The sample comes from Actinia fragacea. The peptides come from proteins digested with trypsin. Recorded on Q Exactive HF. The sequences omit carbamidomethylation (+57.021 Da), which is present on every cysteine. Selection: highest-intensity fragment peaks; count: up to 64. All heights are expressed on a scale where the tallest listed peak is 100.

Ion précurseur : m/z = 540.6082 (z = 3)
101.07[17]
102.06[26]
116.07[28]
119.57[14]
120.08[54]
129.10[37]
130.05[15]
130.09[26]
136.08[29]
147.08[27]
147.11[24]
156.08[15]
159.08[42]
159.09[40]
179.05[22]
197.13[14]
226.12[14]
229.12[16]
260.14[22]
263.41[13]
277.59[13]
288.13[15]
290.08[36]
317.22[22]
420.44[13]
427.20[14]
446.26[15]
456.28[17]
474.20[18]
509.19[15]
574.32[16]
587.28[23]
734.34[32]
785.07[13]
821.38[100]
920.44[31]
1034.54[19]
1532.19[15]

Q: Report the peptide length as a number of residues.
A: Residues: 14.

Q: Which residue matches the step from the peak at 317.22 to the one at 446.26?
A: Taking the difference yields 129.04, in agreement with glutamate (E), residue mass 129.04.

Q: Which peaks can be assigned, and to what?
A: 101.07 Imm-Q | 102.06 Imm-E | 129.10 y1-H2O | 130.09 y1-NH3 | 147.11 y1 | 159.08 a2 | 159.09 Imm-W | 260.14 int(TW-CO) | 288.13 int(TW) | 317.22 y3 | 446.26 y4 | 474.20 b4 | 574.32 y5 | 587.28 b5 | 734.34 y6 | 821.38 y7 | 920.44 y8

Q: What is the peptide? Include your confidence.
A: DATWLLVSCQEGLK 0.99

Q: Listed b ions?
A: b4 and b5.